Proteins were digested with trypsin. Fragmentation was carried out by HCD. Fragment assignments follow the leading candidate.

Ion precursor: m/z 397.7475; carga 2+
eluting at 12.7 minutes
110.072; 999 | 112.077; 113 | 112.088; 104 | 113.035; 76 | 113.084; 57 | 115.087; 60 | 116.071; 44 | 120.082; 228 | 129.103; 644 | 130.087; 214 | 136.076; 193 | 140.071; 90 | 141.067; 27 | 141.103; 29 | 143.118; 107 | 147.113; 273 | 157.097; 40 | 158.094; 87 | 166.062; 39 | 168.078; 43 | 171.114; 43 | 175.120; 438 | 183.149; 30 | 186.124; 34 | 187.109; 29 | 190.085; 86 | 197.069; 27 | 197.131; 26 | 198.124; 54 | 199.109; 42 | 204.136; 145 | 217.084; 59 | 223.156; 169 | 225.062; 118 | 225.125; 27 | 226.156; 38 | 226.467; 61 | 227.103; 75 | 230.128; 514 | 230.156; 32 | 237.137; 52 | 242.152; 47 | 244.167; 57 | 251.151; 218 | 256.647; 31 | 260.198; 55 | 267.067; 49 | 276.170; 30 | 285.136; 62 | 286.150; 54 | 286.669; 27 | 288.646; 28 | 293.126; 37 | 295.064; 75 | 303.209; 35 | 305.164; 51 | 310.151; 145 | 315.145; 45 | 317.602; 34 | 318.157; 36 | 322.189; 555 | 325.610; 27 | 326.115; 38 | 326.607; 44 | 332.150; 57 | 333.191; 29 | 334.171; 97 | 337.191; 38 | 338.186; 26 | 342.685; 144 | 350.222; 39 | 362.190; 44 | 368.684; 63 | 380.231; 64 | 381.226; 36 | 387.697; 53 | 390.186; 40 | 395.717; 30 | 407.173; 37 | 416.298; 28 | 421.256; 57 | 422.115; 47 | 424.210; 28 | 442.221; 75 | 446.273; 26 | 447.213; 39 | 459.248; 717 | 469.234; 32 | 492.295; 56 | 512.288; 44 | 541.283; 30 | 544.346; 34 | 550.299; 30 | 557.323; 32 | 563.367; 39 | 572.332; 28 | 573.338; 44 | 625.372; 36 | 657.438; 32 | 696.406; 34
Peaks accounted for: {"imm(H)": 110.072, "y1-H2O": 129.103, "y1-NH3": 130.087, "y1": 147.113, "y2-H2O": 186.124, "y2-NH3": 187.109, "y2": 204.136, "a2": 223.156, "internal VAA": 242.152, "b2": 251.151, "y3": 303.209, "b3": 350.222, "b4": 421.256, "b5": 492.295, "y6": 544.346, "y7": 657.438}
Match: HLVAAVGK
Match probability: 0.99
Monoisotopic mass: 793.4810 Da
Bond coverage: 7 of 7
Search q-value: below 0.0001